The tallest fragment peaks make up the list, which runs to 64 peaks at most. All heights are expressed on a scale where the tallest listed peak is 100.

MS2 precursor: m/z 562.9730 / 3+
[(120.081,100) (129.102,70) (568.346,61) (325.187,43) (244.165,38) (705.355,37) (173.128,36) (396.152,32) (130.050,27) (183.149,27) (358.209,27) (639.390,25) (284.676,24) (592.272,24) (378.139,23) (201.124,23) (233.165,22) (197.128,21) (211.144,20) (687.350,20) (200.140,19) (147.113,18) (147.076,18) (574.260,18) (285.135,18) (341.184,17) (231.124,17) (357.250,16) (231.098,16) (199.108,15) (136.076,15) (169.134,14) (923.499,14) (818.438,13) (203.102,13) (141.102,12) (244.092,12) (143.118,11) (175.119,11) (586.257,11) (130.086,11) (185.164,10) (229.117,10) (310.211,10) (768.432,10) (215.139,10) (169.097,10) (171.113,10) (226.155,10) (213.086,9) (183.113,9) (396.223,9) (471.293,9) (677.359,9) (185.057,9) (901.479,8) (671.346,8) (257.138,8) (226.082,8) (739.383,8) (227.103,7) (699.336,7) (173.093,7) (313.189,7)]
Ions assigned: 147.11 -> y1 | 244.17 -> y2 | 358.21 -> y3 | 471.29 -> y4 | 568.35 -> y5 | 284.68 -> y5^2 | 768.43 -> y7 | 396.15 -> b3 | 592.27 -> b5 | 705.36 -> b6 | 818.44 -> b7 | 129.10 -> y1-18 | 130.09 -> y1-17 | 226.16 -> y2-18 | 341.18 -> y3-17 | 378.14 -> b3-18 | 574.26 -> b5-18 | 687.35 -> b6-18 | 901.48 -> b8-18 | 231.10 -> a2 | 677.36 -> a6 | 310.21 -> int. PVL | 325.19 -> int. PIN | 396.22 -> int. APIN
Rank 1: EEHPVLLTEAPINPK
Estimated confidence: secure
Other possibilities: nothing close
PTMs: none; Precursor mass error: -1.0 ppm; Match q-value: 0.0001; Precursor neutral mass: 1685.897 Da; Residues whose order the peaks leave open: E1-H3, P4-V5, E9-A10

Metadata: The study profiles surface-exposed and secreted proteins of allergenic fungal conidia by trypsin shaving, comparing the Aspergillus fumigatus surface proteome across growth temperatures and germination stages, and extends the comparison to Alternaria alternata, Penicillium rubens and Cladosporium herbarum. Sample conditions: organism: Alternaria alternata; material: resting conidia. Protein cleavage by trypsin. Instrument for these spectra: Q Exactive.